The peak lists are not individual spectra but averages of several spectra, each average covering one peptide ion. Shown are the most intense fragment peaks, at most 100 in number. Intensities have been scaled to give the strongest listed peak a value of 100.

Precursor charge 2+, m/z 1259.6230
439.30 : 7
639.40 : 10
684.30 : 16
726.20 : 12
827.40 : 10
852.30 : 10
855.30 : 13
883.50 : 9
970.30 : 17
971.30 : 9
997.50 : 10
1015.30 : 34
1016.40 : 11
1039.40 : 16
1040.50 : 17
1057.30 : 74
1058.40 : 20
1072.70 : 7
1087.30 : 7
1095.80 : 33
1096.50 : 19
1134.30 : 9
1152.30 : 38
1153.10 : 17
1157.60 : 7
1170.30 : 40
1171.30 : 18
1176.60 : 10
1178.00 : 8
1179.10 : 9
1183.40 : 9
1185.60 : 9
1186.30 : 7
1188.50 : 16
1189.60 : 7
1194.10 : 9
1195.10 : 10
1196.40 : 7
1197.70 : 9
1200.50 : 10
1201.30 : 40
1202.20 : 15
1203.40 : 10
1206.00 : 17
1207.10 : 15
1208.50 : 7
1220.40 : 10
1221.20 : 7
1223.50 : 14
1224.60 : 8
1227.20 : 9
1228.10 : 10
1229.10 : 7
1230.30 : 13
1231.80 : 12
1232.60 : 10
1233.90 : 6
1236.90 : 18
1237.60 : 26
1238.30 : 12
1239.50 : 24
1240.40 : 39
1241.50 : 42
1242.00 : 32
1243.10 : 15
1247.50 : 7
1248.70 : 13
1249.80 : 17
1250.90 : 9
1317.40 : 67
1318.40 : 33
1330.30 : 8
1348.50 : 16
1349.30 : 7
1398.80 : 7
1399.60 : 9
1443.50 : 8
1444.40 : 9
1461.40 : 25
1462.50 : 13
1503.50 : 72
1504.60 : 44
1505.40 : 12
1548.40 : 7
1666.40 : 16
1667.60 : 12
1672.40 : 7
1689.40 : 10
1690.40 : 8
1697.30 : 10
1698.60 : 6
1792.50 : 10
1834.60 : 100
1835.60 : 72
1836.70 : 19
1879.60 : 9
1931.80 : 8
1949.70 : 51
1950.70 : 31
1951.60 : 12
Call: TLLLQDPAYWFLSDESSLEYK, probability 99%
Monoisotopic mass: 2517.2315 Da
Intensity explained: 54%
Cleavages seen: 14 of 20
Fragment ions:
* 726.20 = y6
* 855.30 = y7
* 970.30 = y8
* 1057.30 = y9
* 1170.30 = y10
* 1317.40 = y11
* 1503.50 = y12
* 1666.40 = y13
* 1834.60 = y15
* 1949.70 = y16
* 1039.40 = y17^2
* 1095.80 = y18^2
* 1152.30 = y19^2
* 684.30 = b6
* 852.30 = b8
* 1015.30 = b9
* 1201.30 = b10
* 1348.50 = b11
* 1879.60 = b16
* 1183.40 = b10-H2O
* 1443.50 = b12-H2O
* 971.30 = y8 13C
* 1016.40 = b9 13C
* 1058.40 = y9 13C
* 1171.30 = y10 13C
* 1202.20 = b10 13C
* 1318.40 = y11 13C
* 1349.30 = b11 13C
* 1504.60 = y12 13C
* 1667.60 = y13 13C
* 1835.60 = y15 13C
* 1950.70 = y16 13C

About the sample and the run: Taxon: Rattus norvegicus. Dissociation method: CID. Expect fragment mass errors of up to 0.5 m/z.